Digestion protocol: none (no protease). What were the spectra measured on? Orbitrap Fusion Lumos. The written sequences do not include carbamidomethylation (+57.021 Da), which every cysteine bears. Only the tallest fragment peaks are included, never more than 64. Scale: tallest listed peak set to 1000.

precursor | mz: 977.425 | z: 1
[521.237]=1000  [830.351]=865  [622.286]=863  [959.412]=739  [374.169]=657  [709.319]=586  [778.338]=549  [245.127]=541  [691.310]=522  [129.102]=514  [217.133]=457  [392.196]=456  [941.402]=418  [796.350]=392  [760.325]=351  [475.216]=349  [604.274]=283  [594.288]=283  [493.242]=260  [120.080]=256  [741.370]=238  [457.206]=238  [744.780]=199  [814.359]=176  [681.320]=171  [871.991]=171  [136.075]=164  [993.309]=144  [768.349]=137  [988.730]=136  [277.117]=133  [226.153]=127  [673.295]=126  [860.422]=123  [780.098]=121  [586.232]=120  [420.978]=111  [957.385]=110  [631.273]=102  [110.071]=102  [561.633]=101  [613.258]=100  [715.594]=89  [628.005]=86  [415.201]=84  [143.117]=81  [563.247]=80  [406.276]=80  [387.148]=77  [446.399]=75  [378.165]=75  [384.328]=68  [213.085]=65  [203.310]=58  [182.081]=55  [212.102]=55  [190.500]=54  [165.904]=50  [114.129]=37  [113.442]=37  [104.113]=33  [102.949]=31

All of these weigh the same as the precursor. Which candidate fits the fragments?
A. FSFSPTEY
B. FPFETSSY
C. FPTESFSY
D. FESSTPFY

(B)
Series b and y, matched ions: 3 for A, 9 for B, 6 for C and 4 for D.

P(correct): 0.99
Assignments:
| m/z | ion |
|---|---|
| 120.08 | immonium F |
| 136.08 | immonium Y |
| 182.08 | y1 |
| 217.13 | a2 |
| 245.13 | b2 |
| 277.12 | FE internal |
| 374.17 | PFE internal |
| 378.17 | FET internal |
| 392.20 | b3 |
| 475.22 | PFET internal |
| 493.24 | a4 |
| 521.24 | b4 |
| 586.23 | y5 |
| 594.29 | a5 |
| 604.27 | b5-H2O |
| 622.29 | b5 |
| 681.32 | a6 |
| 691.31 | b6-H2O |
| 709.32 | b6 |
| 768.35 | a7 |
| 778.34 | b7-H2O |
| 796.35 | b7 |
| 830.35 | y7 |
| 959.41 | p-H2O |